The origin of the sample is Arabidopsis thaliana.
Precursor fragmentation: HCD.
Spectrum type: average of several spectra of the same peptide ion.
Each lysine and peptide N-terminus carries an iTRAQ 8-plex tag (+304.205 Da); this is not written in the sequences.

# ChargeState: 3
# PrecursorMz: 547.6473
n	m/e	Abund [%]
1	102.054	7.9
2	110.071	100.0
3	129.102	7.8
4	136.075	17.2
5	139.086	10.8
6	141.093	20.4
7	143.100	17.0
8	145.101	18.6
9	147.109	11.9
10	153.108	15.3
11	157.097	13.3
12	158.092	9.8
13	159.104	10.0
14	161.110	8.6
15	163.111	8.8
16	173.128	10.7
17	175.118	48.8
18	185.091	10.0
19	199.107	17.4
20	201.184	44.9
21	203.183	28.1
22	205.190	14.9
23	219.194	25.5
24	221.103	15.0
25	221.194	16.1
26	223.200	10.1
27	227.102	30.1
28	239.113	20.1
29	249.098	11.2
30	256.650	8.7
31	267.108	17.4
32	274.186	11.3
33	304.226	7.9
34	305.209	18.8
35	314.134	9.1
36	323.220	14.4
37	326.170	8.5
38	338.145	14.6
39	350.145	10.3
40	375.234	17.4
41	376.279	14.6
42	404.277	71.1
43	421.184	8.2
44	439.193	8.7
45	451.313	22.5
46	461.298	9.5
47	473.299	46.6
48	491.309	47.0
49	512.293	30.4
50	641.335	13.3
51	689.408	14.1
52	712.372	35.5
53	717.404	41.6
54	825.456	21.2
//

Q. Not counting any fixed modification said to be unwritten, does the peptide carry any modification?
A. No reportable modification.

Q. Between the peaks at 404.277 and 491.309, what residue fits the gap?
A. Taking the difference yields 87.032, in agreement with serine (S), residue mass 87.032.

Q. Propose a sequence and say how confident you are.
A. VSPEVIAEHTVR 99%

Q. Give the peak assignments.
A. 102.054 Imm-E; 110.071 Imm-H; 157.097 SP-28 internal; 158.092 y1-17; 175.118 y1; 185.091 SP internal; 199.107 PE-28 internal; 221.103 HT-18 internal; 227.102 PE internal; 239.113 HT internal; 249.098 EH-18 internal; 256.650 y4^2; 267.108 EH internal; 274.186 y2; 305.209 cleaved tag; 314.134 SPE internal; 326.170 PEV internal; 338.145 AEH internal; 375.234 y3; 404.277 b1; 439.193 AEHT internal; 473.299 b2-18; 491.309 b2; 512.293 y4; 641.335 y5; 689.408 a4; 712.372 y6; 717.404 b4; 825.456 y7

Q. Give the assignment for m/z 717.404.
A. At m/z 717.404: b4, corresponding to the first 4 residues (VSPE), charge 1+.